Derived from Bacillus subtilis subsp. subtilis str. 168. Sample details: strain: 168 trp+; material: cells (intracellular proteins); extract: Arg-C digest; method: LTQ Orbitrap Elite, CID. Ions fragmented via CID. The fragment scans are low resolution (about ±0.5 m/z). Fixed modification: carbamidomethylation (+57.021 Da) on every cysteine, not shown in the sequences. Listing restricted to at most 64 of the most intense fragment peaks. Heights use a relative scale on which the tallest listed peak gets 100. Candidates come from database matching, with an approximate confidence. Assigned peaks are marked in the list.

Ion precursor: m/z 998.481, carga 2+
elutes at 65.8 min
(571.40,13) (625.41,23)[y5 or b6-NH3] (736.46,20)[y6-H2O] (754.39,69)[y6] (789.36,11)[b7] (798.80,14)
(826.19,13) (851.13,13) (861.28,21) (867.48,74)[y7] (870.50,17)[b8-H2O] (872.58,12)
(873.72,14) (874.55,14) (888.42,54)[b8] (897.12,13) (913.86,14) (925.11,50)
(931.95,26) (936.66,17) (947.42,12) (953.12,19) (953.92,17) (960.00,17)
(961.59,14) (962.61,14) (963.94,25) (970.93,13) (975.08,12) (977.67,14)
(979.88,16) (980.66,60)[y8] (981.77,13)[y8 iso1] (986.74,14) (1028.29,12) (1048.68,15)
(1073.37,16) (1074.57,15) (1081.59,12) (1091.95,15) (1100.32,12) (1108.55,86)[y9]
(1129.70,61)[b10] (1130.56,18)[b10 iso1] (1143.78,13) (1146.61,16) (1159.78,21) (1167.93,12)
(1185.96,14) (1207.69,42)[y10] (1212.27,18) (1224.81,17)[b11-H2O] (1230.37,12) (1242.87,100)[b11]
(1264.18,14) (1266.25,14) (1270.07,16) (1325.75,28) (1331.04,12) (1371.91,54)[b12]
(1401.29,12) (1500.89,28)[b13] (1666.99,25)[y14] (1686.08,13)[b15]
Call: SLEPQSFVQLLEEGQYE [99%]
Explained intensity: 52%
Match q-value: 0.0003
Source protein: Triosephosphate isomerase (tpiA, P27876)
Species: Bacillus subtilis
Precursor neutral mass: 1994.947 Da
Cleavage: one end was not made by the enzyme
Order taken from the database: S1-E3, P4-F7, G14-Q15, Y16-E17